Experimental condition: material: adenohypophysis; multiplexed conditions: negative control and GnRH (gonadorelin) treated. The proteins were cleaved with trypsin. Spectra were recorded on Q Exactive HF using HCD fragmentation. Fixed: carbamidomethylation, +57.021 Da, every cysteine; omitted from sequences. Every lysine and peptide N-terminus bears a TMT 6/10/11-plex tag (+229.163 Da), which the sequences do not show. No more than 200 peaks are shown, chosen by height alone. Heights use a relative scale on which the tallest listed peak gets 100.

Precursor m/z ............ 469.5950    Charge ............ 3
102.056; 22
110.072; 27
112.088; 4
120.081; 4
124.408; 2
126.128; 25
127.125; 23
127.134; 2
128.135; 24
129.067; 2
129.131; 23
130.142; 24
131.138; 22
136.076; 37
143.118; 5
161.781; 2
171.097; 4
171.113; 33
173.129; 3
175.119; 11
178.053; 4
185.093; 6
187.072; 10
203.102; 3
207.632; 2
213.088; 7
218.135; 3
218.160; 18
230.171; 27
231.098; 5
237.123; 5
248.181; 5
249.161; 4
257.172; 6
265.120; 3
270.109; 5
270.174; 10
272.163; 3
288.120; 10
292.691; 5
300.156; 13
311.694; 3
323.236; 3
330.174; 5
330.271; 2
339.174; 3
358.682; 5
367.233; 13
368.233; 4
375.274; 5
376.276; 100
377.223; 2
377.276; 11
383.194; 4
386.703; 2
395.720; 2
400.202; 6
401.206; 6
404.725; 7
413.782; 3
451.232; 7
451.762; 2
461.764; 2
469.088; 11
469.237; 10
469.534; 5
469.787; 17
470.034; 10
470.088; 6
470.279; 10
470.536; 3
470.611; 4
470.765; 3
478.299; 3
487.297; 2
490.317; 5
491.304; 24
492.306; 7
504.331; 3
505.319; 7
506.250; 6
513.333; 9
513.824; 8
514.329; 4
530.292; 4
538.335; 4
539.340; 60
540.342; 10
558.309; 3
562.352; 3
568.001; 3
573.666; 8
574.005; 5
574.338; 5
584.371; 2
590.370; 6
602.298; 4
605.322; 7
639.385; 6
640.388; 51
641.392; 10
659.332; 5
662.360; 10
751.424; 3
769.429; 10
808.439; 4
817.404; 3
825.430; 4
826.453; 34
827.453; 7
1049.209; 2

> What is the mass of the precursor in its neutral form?
1405.763 Da, from (m/z − 1.00728) × 3.

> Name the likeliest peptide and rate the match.
HYQ[Deamidated]GTVDK, probability 99%

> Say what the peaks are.
110.072 imm(H), 126.128 tag reporter, 127.125 tag reporter, 127.134 tag reporter, 128.135 tag reporter, 129.131 tag reporter, 130.142 tag reporter, 131.138 tag reporter, 136.076 imm(Y), 230.171 cleaved tag, 270.109 internal Q[Deamidated]GT-H2O, 288.120 internal Q[Deamidated]GT, 330.174 b_3++, 358.682 b_4++, 367.233 b_1+, 368.233 b_1+ isotope, 376.276 y_1+, 377.276 y_1+ isotope, 400.202 b_5-H2O++, 491.304 y_2+, 492.306 y_2+ isotope, 530.292 b_2+, 590.370 y_3+, 659.332 b_3+, 817.404 b_5+

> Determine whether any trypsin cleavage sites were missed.
Zero.

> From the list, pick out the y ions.
y1, y2 and y3.

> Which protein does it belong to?
Syntaxin-binding protein 1 (Stxbp1, P61765), residues 357 to 364.

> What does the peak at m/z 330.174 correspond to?
The signal at m/z 330.174 corresponds to b_3++, namely the first 3 residues (HYQ), charge 2+.